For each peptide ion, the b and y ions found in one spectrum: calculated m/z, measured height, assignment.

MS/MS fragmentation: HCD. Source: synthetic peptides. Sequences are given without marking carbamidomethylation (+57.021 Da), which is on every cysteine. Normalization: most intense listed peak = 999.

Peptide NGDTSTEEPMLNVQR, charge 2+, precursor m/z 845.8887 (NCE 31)
172.072 <10> <b2>
175.119 <244> <y1>
303.178 <88> <y2>
402.246 <85> <y3>
429.237 <34> <y7++>
516.289 <190> <y4>
629.373 <107> <y5>
760.413 <17> <y6>
857.466 <999> <y7>
986.509 <309> <y8>
1115.551 <142> <y9>
1216.599 <170> <y10>
1303.631 <180> <y11>
1404.679 <37> <y12>
1576.727 <5> <y14>

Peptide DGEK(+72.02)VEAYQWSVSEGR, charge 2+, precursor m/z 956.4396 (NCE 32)
173.056 <90> <b2>
175.119 <529> <y1>
232.140 <359> <y2>
302.098 <258> <b3>
361.183 <83> <y3>
448.215 <582> <y4>
502.214 <839> <b4>
547.283 <138> <y5>
556.262 <81> <y9++>
601.283 <487> <b5>
634.315 <592> <y6>
656.302 <42> <y11++>
730.325 <123> <b6>
801.362 <67> <b7>
820.395 <486> <y7>
948.453 <538> <y8>
964.426 <89> <b8>
1111.517 <458> <y9>
1182.554 <782> <y10>
1311.596 <999> <y11>
1410.665 <712> <y12>

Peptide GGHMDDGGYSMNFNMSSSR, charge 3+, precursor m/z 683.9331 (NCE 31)
175.119 <231> <y1>
192.078 <23> <b4++>
252.109 <281> <b3>
262.151 <135> <y2>
284.131 <24> <y5++>
349.183 <263> <y3>
364.127 <102> <b8++>
383.150 <34> <b4>
436.215 <728> <y4>
445.659 <69> <b9++>
489.175 <191> <b10++>
498.177 <73> <b5>
554.695 <15> <b11++>
567.255 <536> <y5>
613.203 <94> <b6>
670.225 <10> <b7>
681.298 <999> <y6>
685.250 <30> <b13++>
727.246 <401> <b8>
828.367 <598> <y7>
890.310 <188> <b9>
942.410 <592> <y8>
977.342 <545> <b10>
1073.450 <71> <y9>
1108.382 <71> <b11>
1160.482 <54> <y10>
1222.425 <134> <b12>
1483.536 <7> <b14>

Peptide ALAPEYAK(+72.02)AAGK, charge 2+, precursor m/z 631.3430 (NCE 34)
147.113 <167> <y1>
185.128 <843> <b2>
204.134 <136> <y2>
256.166 <122> <b3>
275.171 <119> <y3>
346.208 <201> <y4>
503.764 <999> <y9++>
539.282 <83> <y10++>
546.325 <189> <y5>
617.362 <281> <y6>
780.425 <763> <y7>
909.468 <445> <y8>
1006.520 <685> <y9>
1077.557 <195> <y10>

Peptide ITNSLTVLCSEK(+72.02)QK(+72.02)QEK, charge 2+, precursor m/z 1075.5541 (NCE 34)
147.113 <133> <y1>
215.139 <398> <b2>
276.155 <173> <y2>
329.182 <384> <b3>
404.214 <265> <y3>
416.214 <487> <b4>
529.298 <223> <b5>
604.330 <999> <y4>
630.346 <91> <b6>
729.414 <135> <b7>
732.389 <441> <y5>
760.885 <441> <y11++>
773.893 <102> <b13++>
932.505 <493> <y6>
1061.547 <270> <y7>
1148.579 <665> <y8>

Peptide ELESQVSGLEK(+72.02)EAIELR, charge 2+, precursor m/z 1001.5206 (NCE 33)
175.119 <152> <y1>
243.134 <118> <b2>
288.203 <187> <y2>
372.177 <51> <b3>
417.246 <130> <y3>
530.330 <59> <y4>
601.367 <115> <y5>
686.336 <38> <b6>
730.409 <103> <y6>
930.525 <141> <y7>
1059.568 <190> <y8>
1172.652 <83> <y9>
1229.674 <372> <y10>
1316.706 <999> <y11>
1415.774 <448> <y12>
1543.833 <40> <y13>
1630.865 <115> <y14>

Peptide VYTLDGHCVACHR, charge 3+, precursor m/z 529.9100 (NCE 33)
175.119 <687> <y1>
263.139 <190> <b2>
470.205 <274> <y7++>
472.209 <243> <y3>
498.716 <305> <y8++>
543.246 <331> <y4>
556.230 <326> <y9++>
612.772 <385> <y10++>
642.314 <343> <y5>
663.296 <999> <y11++>
744.827 <437> <y12++>
802.345 <746> <y6>
996.425 <210> <y8>
1111.452 <273> <y9>

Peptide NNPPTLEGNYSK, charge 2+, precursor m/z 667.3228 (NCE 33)
147.113 <64> <y1>
229.093 <202> <b2>
234.145 <63> <y2>
326.146 <48> <b3>
397.208 <32> <y3>
504.753 <205> <y9++>
511.251 <14> <y4>
553.280 <999> <y10++>
568.273 <120> <y5>
697.315 <118> <y6>
810.399 <118> <y7>
911.447 <126> <y8>
1008.500 <454> <y9>
1105.552 <386> <y10>

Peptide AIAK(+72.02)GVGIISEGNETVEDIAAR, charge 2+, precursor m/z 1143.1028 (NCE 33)
175.119 <451> <y1>
185.128 <402> <b2>
246.156 <177> <y2>
256.166 <152> <b3>
317.193 <313> <y3>
430.277 <932> <y4>
456.282 <145> <b4>
513.303 <212> <b5>
545.304 <248> <y5>
612.372 <160> <b6>
669.393 <249> <b7>
674.347 <213> <y6>
773.415 <83> <y7>
782.477 <119> <b8>
874.463 <267> <y8>
1003.505 <147> <y9>
1117.548 <129> <y10>
1174.570 <548> <y11>
1303.612 <241> <y12>
1390.645 <999> <y13>
1411.743 <57> <b14>
1503.729 <732> <y14>
1616.813 <126> <y15>
1673.834 <402> <y16>
1772.902 <72> <y17>
1829.924 <138> <y18>

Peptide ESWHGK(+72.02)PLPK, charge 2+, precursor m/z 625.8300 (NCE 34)
147.113 <148> <y1>
217.082 <22> <b2>
244.166 <999> <y2>
357.250 <32> <y3>
399.182 <30> <b6++>
403.161 <9> <b3>
424.753 <322> <y7++>
447.709 <42> <b7++>
454.302 <227> <y4>
504.251 <10> <b8++>
517.793 <76> <y8++>
540.220 <76> <b4>
561.309 <56> <y9++>
597.242 <50> <b5>
654.419 <59> <y5>
711.440 <431> <y6>
797.358 <357> <b6>
848.499 <241> <y7>
894.410 <51> <b7>
1007.495 <231> <b8>
1034.578 <40> <y8>

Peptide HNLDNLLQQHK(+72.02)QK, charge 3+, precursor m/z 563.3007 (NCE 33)
147.113 <437> <y1>
252.109 <412> <b2>
275.171 <107> <y2>
365.193 <171> <b3>
475.287 <368> <y3>
480.220 <144> <b4>
594.263 <999> <b5>
612.346 <446> <y4>
707.347 <820> <b6>
740.405 <528> <y5>
820.431 <220> <b7>
868.464 <465> <y6>
981.548 <231> <y7>
1076.548 <126> <b9>

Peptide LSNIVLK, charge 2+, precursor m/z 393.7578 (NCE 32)
147.113 <282> <y1>
201.123 <999> <b2>
260.197 <89> <y2>
315.166 <126> <b3>
359.265 <148> <y3>
428.250 <10> <b4>
472.349 <26> <y4>
527.319 <36> <b5>
586.392 <112> <y5>
673.424 <414> <y6>

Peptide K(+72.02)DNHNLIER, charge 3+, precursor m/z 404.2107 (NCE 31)
175.119 <999> <y1>
209.126 <23> <y3++>
265.668 <2> <y4++>
284.130 <215> <b4++>
304.162 <617> <y2>
316.150 <61> <b2>
341.151 <454> <b5++>
391.219 <302> <y6++>
397.693 <101> <b6++>
417.246 <899> <y3>
430.193 <137> <b3>
448.241 <147> <y7++>
454.235 <13> <b7++>
505.754 <407> <y8++>
530.330 <305> <y4>
567.252 <190> <b4>
644.373 <459> <y5>
681.295 <169> <b5>
781.432 <25> <y6>
794.379 <105> <b6>